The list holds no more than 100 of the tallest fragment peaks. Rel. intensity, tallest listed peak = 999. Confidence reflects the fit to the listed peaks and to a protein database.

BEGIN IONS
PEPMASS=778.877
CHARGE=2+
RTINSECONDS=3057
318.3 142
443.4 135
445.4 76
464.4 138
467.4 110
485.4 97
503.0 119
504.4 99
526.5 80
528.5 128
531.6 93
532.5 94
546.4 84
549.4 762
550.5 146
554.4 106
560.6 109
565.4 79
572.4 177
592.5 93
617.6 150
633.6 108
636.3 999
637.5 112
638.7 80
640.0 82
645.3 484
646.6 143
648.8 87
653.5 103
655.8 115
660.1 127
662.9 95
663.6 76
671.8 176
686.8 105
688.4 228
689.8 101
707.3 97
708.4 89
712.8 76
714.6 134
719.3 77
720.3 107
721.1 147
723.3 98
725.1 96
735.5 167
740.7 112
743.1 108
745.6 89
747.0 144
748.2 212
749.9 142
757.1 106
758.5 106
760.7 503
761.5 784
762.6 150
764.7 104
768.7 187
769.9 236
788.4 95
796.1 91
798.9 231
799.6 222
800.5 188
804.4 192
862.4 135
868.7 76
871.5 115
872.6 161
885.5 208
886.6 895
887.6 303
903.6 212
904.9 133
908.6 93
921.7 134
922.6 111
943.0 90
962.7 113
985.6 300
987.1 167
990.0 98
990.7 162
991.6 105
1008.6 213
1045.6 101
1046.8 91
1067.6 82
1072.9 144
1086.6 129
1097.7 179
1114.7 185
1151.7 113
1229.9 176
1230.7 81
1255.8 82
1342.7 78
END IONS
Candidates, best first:
1) TIIDEVSYSPTM[Oxidation]GK | secure, 99%
Formula: C67H109N15O25S
Calculated monoisotopic mass: 1555.7440 Da
Bond coverage: 8 of 13
Taxon: Butyrivibrio fibrisolvens
Residues the ladder does not order: T1-I2, P10-K14
Peak assignments: 443.4: b4, 549.4: y5, 550.5: y5 isotope, 554.4: b5-H2O, 572.4: b5, 636.3: y6, 637.5: y6 isotope, 653.5: b6-H2O, 758.5: b7, 769.9: precursor-H2O^2, 799.6: y7, 868.7: y8-H2O, 886.6: y8, 887.6: y8 isotope, 903.6: b8-H2O, 921.7: b8, 985.6: y9, 990.7: b9-H2O, 991.6: b9-H2O isotope, 1008.6: b9, 1114.7: y10, 1229.9: y11, 1342.7: y12

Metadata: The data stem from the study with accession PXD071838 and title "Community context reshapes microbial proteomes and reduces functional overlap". Seven gut bacterial species were grown in YCFA medium with wheat straw fiber or fructose as single cultures, pairwise cultures and four-member consortia to test how community partners reshape each species' proteome. Cell pellets and culture supernatants were profiled by GeLC-MS/MS or fractionated shotgun proteomics. Proteins were cut into peptides with trypsin. Ions fragmented via CID. Fragment m/z values are accurate only to about 0.5.